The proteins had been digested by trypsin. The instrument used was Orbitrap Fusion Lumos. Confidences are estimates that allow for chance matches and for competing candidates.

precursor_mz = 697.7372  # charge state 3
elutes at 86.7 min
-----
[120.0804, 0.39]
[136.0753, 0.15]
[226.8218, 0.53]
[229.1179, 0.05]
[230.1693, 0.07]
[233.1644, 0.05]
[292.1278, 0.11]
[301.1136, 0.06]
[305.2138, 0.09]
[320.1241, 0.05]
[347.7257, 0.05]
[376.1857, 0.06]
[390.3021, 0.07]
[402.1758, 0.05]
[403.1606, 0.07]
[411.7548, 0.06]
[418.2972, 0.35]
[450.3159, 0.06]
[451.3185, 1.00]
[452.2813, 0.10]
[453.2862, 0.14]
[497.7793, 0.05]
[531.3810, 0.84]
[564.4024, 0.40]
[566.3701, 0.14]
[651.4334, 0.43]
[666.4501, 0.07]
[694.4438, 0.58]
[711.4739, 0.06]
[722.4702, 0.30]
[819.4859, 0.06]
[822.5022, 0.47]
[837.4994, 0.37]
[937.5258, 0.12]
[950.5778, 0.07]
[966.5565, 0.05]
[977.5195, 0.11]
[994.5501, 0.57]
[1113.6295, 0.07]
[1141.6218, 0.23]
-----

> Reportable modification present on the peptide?
Affirmative: a TMTpro tag on the N-terminus, deamidation on N5 and a TMTpro tag on K13.

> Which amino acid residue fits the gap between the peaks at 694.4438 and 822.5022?
The difference is 128.0584, which corresponds to glutamine (Q), residue mass 128.0586.

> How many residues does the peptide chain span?
The peptide is 13 residues long.

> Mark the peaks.
451.3185 → y1
564.4024 → y2
651.4334 → y3
722.4702 → y4
837.4994 → y5
950.5778 → y6
418.2972 → b1
531.3810 → b2
694.4438 → b3
822.5022 → b4
937.5258 → b5
994.5501 → b6
1141.6218 → b7
819.4859 → y5-H2O
977.5195 → b6-NH3
390.3021 → a1
666.4501 → a3
966.5565 → a6
1113.6295 → a7
229.1179 → LD internal
292.1278 → YQ internal
301.1136 → QN[+0.9840]G internal
320.1241 → N[+0.9840]GF internal
376.1857 → FLD internal
120.0804 → imm. F
136.0753 → imm. Y
305.2138 → whole tag

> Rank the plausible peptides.
[+304.2071]-LLYQN[+0.9840]GFLDASLK[+304.2071] (almost certain)

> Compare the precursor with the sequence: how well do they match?
The m/z should be 697.7376 in theory, so the error is -0.5 ppm.